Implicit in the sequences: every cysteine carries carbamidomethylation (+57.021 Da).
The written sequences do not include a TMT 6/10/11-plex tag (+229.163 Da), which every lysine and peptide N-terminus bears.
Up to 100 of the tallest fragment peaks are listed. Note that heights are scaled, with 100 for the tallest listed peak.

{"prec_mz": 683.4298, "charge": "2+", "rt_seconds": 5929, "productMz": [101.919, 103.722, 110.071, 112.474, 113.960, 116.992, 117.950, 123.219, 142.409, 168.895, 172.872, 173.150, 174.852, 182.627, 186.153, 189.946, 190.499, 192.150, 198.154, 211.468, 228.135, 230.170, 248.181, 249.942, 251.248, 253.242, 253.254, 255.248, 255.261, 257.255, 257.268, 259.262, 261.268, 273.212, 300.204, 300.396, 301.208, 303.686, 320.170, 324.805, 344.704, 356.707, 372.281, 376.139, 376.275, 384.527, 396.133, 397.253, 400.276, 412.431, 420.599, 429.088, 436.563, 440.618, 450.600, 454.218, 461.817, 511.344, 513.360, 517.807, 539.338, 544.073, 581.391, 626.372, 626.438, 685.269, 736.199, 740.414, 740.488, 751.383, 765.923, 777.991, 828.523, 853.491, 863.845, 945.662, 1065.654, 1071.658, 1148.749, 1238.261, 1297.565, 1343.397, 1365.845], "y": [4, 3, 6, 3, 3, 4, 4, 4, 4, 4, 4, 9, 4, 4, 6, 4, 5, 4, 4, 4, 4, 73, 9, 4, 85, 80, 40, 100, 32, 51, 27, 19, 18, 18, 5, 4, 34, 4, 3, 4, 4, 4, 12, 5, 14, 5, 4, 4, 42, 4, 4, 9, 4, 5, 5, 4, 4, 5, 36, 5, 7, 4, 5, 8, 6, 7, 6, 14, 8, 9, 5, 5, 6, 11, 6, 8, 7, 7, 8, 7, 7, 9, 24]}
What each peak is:
* 376.275 = y1+ +K
* 539.338 = y2+ +Y
* 626.372 = y3+ +S
* 740.414 = y4+ +N
* 853.491 = y5+ +I
* 1065.654 = y7+ +VI
* 301.208 = b1+ +A
* 400.276 = b2+ +V
* 513.360 = b3+ +I
* 626.438 = b4+ +I
* 740.488 = b5+ +N
* 273.212 = a1+
* 372.281 = a2+
* 1365.845 = parent+
* 230.170 = tag ion
Leading candidate: AVIINSYK, almost certain
Formula: C58[13C]8H110N12[15N]2O16
Calculated mass: 1364.8433 Da
Precursor error: +1.3 ppm
Matched intensity: 29%
Bond coverage: 7 of 7
Protein match: Cytochrome P450 2J2-like (A0A3Q2CA23)
Position in protein: 85-92
Taxon: Cyprinodon variegatus
Order taken from the database: none

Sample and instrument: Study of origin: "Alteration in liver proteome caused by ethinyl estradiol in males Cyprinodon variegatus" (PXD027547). Sample: Cyprinodon variegatus. Sample conditions: run type: fraction series; material: liver; sex: male; TMT mix: 5 ethinyl estradiol 100 ng/L pools and 5 solvent control (DMSO) pools; time: 7 days exposure. Digestion of the proteins employed trypsin. Source instrument: LTQ Orbitrap Elite.